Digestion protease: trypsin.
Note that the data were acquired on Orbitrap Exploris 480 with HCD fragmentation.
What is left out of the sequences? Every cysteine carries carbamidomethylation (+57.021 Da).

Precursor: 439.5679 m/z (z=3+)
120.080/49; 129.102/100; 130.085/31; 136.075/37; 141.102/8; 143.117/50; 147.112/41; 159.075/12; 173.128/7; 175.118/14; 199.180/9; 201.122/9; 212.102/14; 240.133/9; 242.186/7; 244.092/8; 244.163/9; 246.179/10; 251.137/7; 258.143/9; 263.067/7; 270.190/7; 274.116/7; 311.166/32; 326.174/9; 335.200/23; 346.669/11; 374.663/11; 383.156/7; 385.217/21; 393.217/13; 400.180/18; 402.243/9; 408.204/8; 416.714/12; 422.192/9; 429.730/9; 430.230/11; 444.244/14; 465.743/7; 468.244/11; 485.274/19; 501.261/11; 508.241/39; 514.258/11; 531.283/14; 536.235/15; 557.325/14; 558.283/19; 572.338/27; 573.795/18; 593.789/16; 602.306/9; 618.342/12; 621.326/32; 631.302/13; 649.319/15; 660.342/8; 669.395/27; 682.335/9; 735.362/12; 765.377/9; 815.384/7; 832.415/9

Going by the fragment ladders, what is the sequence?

Charge 3+ and m/z 439.5679 put the neutral mass of the precursor at 1315.682 Da.

y series, C-terminal end first, starting from the mass of water plus a proton (19.018):
y1 147.112: +128.094 = K
y2 246.179: +99.067 = V
y3 393.217: +147.038 = M(+15.99)
y4 508.241: +115.024 = D
y5 621.326: +113.085 = L/I
y6 735.362: +114.036 = N
y7 832.415: +97.053 = P
MH+ minus the last y ion: 484.27 = a gap (residues unknown)

b series, N-terminal end first, starting from the mass of a proton (1.007):
b2 242.186: +241.179 = perhaps K + L/I (order unknown)
b4 485.274: +243.088 = perhaps D + Q, or E + N, or G + W (order unknown)

Partial sequence: {241.179}{243.088}PNLDM[+15.9949]VK. L is written for L/I.

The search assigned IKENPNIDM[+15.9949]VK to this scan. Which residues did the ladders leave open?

The gap of 241.179 is IK, calculated 241.179.
The gap of 243.088 is EN, calculated 243.086.
The whole peptide comes to 1315.681 Da, against 1315.682 measured.

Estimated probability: 99%
Assignments:
y1-H2O: 129.10
y1-NH3: 130.09
y1: 147.11
b2: 242.19
y2: 246.18
y5²⁺: 311.17
y3: 393.22
y7-NH3²⁺: 408.20
y7²⁺: 416.71
y4-CH4SO: 444.24
b4-NH3: 468.24
b4: 485.27
y4: 508.24
y5-CH4SO: 557.33
y10-NH3²⁺: 593.79
y10²⁺: 602.31
y5: 621.33
y6: 735.36
y7-NH3: 815.38
y7: 832.42